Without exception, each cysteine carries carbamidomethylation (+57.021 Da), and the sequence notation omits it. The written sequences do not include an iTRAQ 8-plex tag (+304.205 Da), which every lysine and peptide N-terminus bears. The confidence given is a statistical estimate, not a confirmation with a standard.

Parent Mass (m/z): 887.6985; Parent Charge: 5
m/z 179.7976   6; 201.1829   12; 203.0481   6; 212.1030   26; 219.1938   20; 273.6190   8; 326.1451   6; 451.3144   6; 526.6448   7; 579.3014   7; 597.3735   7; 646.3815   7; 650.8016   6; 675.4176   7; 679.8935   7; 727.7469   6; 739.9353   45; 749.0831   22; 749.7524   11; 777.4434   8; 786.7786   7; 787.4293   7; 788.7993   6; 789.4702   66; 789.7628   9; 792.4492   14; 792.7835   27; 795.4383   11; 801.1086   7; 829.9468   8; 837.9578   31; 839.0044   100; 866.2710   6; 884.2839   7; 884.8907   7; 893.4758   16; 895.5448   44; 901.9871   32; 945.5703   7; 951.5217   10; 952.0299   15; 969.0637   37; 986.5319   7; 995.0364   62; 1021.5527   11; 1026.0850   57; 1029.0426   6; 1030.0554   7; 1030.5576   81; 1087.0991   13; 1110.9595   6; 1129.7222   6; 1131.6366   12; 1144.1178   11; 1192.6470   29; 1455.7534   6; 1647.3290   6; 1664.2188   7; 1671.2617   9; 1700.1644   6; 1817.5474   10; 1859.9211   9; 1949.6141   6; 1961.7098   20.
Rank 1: ALKEEGLEVVLM(+15.99)NPNIASVQTNTDDKSASK (confidence 99%)
Modified residues: oxidation on M12; Molecular formula: C163[13C]28H325N49[15N]4O63S; Precursor mass error: +3.7 ppm; Bonds covered: 17 of 29; Neutral mass: 4433.456 Da; Order not fixed by the main ion series: A1-L7, N22-T23, D24-S29
Identified fragments: 451.3144: y1+ +K, 679.8935: y7++, 787.4293: y9++ +NT, 837.9578: y10++ +T, 901.9871: y11++ +Q, 951.5217: y12++ +V, 995.0364: y13++ +S, 1030.5576: y14++ +A, 1087.0991: y15++ +I, 1144.1178: y16++ +N, 1192.6470: y17++ +P, 795.4383: y17+++, 675.4176: b7++, 739.9353: b8++ +E, 789.4702: b9++ +V, 839.0044: b10++ +V, 895.5448: b11++ +L, 969.0637: b12++ +M(+15.99), 1026.0850: b13++ +N, 1131.6366: b15++ +PN, 893.4758: y11-NH3++, 986.5319: y13-NH3++, 1021.5527: y14-H2O++, 884.2839: parent-NH3^5, 212.1030: int(NP), 326.1451: int(NPN), 952.0299: y12++ M+1

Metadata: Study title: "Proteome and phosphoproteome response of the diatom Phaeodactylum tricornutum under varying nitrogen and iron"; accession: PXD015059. The sample originates from Phaeodactylum tricornutum. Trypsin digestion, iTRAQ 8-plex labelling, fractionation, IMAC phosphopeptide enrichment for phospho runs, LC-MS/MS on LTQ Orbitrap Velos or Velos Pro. Recorded for this sample: material: cells; fraction: fraction 2. Acquisition instrument: LTQ Orbitrap Velos.